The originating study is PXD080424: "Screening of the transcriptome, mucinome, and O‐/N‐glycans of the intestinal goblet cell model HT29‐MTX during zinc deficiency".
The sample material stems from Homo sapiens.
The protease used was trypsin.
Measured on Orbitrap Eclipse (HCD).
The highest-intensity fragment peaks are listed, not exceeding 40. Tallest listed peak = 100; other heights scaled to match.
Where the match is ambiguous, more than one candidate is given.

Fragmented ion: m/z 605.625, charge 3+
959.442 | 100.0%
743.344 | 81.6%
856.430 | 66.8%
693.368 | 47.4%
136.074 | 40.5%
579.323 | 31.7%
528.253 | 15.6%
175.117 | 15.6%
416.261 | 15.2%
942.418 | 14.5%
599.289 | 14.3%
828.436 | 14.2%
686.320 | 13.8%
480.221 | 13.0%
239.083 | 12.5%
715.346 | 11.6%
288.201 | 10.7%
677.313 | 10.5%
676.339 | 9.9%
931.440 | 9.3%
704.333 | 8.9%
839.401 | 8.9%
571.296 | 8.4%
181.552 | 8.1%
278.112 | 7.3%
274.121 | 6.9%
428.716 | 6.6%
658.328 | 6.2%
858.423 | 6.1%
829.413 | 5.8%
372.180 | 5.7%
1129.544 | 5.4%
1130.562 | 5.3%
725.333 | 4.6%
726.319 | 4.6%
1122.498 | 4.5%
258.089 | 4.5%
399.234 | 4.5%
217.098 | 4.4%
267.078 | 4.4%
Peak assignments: 175.117 is y1, 288.201 is y2, 416.261 is y3, 579.323 is y4, 693.368 is y5, 1129.544 is y9, 528.253 is b4, 599.289 is b5, 686.320 is b6, 743.344 is b7, 856.430 is b8, 428.716 is b8^2, 959.442 is b9, 480.221 is b9^2, 1122.498 is b10, 399.234 is y3-NH3, 676.339 is y5-NH3, 725.333 is b7-H2O, 726.319 is b7-NH3, 839.401 is b8-NH3, 942.418 is b9-NH3, 571.296 is a5, 658.328 is a6, 715.346 is a7, 828.436 is a8, 931.440 is a9, 239.083 is int(CY-CO), 267.078 is int(CY), 274.121 is int(GLC), 278.112 is int(YN), 136.074 is immonium Y
Candidate: NREQASGLCYNYQIR
Confidence: 99%
Modifications: none
Formula: C76H119N25O25S
Share of listed intensity explained: 91%
Bonds covered: 11 of 14
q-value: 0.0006
Taxon: Homo sapiens
Precursor neutral mass: 1813.853 Da